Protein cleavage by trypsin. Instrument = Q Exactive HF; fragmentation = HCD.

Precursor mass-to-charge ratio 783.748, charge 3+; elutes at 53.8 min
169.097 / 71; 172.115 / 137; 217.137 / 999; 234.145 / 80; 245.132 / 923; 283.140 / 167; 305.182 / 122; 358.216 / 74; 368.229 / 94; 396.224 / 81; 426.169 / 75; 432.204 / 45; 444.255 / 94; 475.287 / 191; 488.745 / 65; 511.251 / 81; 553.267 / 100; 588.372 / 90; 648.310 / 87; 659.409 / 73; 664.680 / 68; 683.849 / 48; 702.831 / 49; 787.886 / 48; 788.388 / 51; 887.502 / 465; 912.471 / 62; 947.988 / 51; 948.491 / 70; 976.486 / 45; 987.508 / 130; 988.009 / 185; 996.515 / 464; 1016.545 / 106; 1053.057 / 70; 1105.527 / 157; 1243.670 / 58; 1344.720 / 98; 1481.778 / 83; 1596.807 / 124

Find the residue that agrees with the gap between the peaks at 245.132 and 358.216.
The observed gap, 113.084, agrees with the residue mass of leucine or isoleucine (L/I), 113.084.

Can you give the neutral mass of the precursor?
It is 2348.222 Da, since (m/z − 1.00728) × 3 gives that value.

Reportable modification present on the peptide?
Yes. To be listed: deamidation on N8.

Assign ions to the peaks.
m/z 169.097: internal PA
m/z 217.137: a2
m/z 234.145: y2
m/z 245.132: b2
m/z 283.140: internal PAN
m/z 305.182: y3
m/z 358.216: b3
m/z 396.224: internal IPAN
m/z 444.255: y9++
m/z 475.287: y5
m/z 511.251: internal PANIN(deam)
m/z 588.372: y6
m/z 648.310: internal PANIN(deam)H
m/z 659.409: y7
m/z 664.680: y19+++
m/z 887.502: y9
m/z 912.471: y17++
m/z 947.988: y18++
m/z 948.491: y18++ isotope
m/z 987.508: b9-H2O
m/z 988.009: y19-NH3++
m/z 996.515: y19++
m/z 1016.545: y10
m/z 1053.057: y20++
m/z 1243.670: y12
m/z 1344.720: y13
m/z 1481.778: y14
m/z 1596.807: y15

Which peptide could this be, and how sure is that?
MIIPANIN(deam)HTNLEPMAIGIASK, strong, 85% or MIIPAN(deam)INHTNLEPMAIGIASK, very weak, 10%
Positional isomers that this scan does not fully resolve.